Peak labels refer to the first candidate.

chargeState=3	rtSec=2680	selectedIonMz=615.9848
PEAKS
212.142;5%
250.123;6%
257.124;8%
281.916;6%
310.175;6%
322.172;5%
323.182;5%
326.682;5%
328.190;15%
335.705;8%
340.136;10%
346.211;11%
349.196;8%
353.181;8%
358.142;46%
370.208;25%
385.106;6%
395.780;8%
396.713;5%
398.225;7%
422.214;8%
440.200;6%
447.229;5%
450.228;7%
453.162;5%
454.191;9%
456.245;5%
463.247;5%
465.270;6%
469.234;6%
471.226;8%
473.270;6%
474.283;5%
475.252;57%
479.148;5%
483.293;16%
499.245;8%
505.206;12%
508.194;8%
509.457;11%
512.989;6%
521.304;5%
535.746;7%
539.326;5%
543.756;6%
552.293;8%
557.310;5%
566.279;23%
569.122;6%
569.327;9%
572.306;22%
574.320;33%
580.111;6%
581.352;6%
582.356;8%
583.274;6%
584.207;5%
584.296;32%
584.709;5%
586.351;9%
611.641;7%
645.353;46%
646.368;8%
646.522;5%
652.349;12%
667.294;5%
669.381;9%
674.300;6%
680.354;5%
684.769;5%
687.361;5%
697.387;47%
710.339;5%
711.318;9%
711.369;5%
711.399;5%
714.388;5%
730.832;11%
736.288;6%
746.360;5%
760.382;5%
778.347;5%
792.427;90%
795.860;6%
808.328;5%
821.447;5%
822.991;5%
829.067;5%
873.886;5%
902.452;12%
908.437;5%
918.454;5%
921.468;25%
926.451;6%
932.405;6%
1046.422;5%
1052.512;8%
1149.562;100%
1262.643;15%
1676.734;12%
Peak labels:
y3 +AQK: 346.211
y4 +E: 475.252
y5 +V: 574.320
y6 +A: 645.353
y6++: 323.182
y7 +F: 792.427
y7++: 396.713
y8 +E: 921.468
y9 +M: 1052.512
y10 +P: 1149.562
y11 +L: 1262.643
b3 +DVL: 328.190
b4 +Q: 456.245
b6 +QL: 697.387
y10-H2O++: 566.279
b3-H2O: 310.175
b6-NH3: 680.354
QQ internal: 257.124
PME-H2O internal: 340.136
PME internal: 358.142
LQQ internal: 370.208
LPME internal: 471.226
LQQL internal: 483.293
Interpretation: DVLQQLPMEFAVEAQK
Probability correct: 99%
Molecular formula: C82H132N20O26S
Precursor mass error: -0.9 ppm
Cleavages seen: 11 of 15
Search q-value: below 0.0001
Precursor neutral mass: 1844.933 Da
Order taken from the database: D1-L3, A14-K16

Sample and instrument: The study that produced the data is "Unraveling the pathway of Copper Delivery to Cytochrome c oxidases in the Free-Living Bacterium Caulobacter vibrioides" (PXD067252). Sample source (organism): Caulobacter vibrioides NA1000. Sample details: strain: NA1000; material: whole cells. Protease: trypsin. The experiment used timsTOF Pro as its mass spectrometer.